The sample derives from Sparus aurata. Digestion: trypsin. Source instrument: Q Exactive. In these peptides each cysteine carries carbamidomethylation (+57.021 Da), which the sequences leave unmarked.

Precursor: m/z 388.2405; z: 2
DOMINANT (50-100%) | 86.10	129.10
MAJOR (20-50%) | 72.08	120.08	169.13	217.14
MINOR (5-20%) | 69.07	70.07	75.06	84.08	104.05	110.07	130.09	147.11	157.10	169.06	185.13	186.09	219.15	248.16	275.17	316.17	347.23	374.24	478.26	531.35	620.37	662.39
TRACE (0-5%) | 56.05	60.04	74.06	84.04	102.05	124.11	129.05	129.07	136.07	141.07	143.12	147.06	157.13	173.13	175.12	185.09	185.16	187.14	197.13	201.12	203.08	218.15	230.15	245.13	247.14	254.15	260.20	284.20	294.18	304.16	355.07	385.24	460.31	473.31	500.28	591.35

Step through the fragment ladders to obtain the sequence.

Precursor m/z = 388.2405, charge = 2+, neutral mass = 774.466 Da.

The y ladder begins at 19.018 (water plus a proton) and is read from the C-terminus:
y1 147.11: +128.09 = K
y2 248.16: +101.05 = T
y3 347.23: +99.07 = V
y4 460.31: +113.08 = L/I
y5 531.35: +71.04 = A
y6 662.39: +131.04 = M
Last y ion to MH+: 113.08 = L/I

Start at 1.007 (a proton) and follow the b series from the N-terminus:
b2 245.13: +244.12 = a gap that could be F + P, or L/I + M
b3 316.17: +71.04 = A

The peptide matched here is IMALVTK; its mass is calculated as 774.467 Da. Note that the steps do not separate L from I.

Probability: 98%
Assigned peaks: 72.08 (immonium V), 74.06 (immonium T), 84.08 (immonium K-NH3), 86.10 (immonium L/I), 104.05 (immonium M), 129.10 (y(1)-H2O), 130.09 (y(1)-NH3), 147.11 (y(1)), 157.13 (int AL-CO), 173.13 (int VT-CO), 185.13 (int AL), 201.12 (int VT), 203.08 (int MA), 217.14 (a(2)), 230.15 (y(2)-H2O), 245.13 (b(2)), 248.16 (y(2)), 284.20 (int ALV), 316.17 (b(3)), 347.23 (y(3)), 385.24 (int ALVT), 460.31 (y(4)), 531.35 (y(5)), 662.39 (y(6))
Probably mixed in: GVFVVGAK (2+), giving 157.10 (b(2)), 218.15 (y(2)), 275.17 (y(3)), 304.16 (b(3)), 374.24 (y(4)), 473.31 (y(5)), 620.37 (y(6))